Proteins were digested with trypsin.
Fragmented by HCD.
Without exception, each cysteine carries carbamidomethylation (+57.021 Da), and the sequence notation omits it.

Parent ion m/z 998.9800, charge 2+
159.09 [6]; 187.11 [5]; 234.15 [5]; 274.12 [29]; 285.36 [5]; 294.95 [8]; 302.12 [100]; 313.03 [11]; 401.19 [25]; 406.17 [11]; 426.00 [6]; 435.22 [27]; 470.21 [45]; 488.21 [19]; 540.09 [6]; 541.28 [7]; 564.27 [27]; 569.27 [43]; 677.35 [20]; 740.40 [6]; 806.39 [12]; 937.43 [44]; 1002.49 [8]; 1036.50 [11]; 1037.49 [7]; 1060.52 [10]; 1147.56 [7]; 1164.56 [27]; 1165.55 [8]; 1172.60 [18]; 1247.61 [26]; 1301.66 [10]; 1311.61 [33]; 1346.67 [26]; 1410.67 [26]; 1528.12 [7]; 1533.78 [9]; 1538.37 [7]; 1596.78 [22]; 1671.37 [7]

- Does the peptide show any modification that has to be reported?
  Yes. Modification entry: oxidation on M7.

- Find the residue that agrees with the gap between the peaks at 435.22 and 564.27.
  With a residue mass of 129.04, glutamate (E) matches the gap of 129.05.

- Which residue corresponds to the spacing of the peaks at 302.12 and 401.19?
  Spacing 99.07 -> valine (V), residue mass 99.07.

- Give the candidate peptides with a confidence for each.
  #1 DWVSVVM[Oxidation]QVMELESNSK	99%

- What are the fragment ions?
  234.15 y2; 435.22 y4; 564.27 y5; 677.35 y6; 806.39 y7; 937.43 y8; 1036.50 y9; 1164.56 y10; 1311.61 y11; 1410.67 y12; 1596.78 y14; 302.12 b2; 401.19 b3; 488.21 b4; 1060.52 b9; 1346.67 y12-CH4SO; 470.21 b4-H2O; 569.27 b5-H2O; 274.12 a2; 187.11 internal VS; 159.09 imm(W)

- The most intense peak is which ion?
  m/z 302.12 = b2; the first 2 residues (DW), charge 1+.